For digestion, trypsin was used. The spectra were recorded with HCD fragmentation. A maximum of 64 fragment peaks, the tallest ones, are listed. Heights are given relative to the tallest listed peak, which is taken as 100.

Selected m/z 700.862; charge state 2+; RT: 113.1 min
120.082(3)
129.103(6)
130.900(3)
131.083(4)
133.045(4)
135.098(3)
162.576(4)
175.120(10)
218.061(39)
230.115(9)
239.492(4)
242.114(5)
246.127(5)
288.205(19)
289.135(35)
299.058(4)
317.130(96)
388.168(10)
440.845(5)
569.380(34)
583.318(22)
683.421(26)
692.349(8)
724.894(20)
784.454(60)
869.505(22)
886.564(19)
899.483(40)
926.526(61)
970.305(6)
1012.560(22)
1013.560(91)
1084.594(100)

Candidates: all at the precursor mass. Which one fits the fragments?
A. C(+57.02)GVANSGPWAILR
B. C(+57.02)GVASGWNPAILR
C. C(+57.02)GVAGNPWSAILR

Option B. The b and y ions that match come to 7 for A, 11 for B and 7 for C.

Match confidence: confident
Matched peaks: 175.120 [y1] | 288.205 [y2] | 569.380 [y5] | 683.421 [y6] | 869.505 [y7] | 926.526 [y8] | 1013.560 [y9] | 1084.594 [y10] | 218.061 [b2] | 317.130 [b3] | 388.168 [b4] | 133.045 [a1] | 289.135 [a3] | 692.349 [precursor-NH3++]